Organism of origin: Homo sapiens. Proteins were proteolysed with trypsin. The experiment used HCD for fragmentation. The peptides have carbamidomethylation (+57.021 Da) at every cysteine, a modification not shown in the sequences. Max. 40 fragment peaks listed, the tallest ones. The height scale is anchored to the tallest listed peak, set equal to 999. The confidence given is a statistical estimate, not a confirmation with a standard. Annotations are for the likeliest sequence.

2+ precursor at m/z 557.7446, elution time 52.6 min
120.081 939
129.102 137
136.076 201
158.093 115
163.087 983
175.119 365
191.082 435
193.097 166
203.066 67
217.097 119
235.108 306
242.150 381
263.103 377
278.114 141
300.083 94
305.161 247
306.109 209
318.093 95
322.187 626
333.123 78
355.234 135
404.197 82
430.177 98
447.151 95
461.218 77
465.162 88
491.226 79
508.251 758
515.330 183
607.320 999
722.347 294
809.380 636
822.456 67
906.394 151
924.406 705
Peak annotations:
175.12  y1+
322.19  y2+
508.25  y4+
607.32  y5+
722.35  y6+
809.38  y7+
924.41  y8+
191.08  b1+
306.11  b2+
158.09  y1-NH3+
305.16  y2-NH3+
491.23  y4-NH3+
906.39  y8-H2O+
163.09  a1+
278.11  a2+
203.07  int(DS)
300.08  int(DSD-H2O)
318.09  int(DSD)
120.08  immonium F
First choice: (carb)-FDSDVGEFR [99%]
PTMs: carbamylation on the N-terminus | Elemental formula: C48H67N13O18 | Monoisotopic mass: 1113.4727 Da | Intensity explained: 75% | Observed mass: 1113.475 Da